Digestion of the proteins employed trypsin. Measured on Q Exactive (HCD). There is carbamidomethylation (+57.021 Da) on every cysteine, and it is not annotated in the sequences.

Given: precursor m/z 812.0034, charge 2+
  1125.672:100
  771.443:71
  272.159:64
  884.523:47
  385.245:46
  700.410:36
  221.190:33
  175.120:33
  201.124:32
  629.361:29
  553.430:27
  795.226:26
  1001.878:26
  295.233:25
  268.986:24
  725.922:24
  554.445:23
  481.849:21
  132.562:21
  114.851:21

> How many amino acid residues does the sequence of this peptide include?
It contains 18 residues.

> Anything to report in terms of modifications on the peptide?
No.

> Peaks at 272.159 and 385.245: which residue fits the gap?
It works out to 113.086, which fits leucine or isoleucine (L/I) (residue mass 113.084).

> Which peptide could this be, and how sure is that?
SLALLGALLAAAAAAAVR
Estimated confidence: almost certain, 99%

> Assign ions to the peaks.
1125.672 y13, 771.443 y9, 272.159 b3, 884.523 y10, 385.245 b4, 700.410 y8, 175.120 y1, 201.124 b2, 629.361 y7

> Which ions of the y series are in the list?
y1, y7, y8, y9, y10 and y13.

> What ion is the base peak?
That peak, m/z 1125.672, is y13: the last 13 residues (GALLAAAAAAAVR), charge 1+.

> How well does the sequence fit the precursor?
The theoretical value, m/z 812.0012, yields a relative error of +2.7 ppm.

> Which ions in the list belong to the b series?
b2, b3 and b4.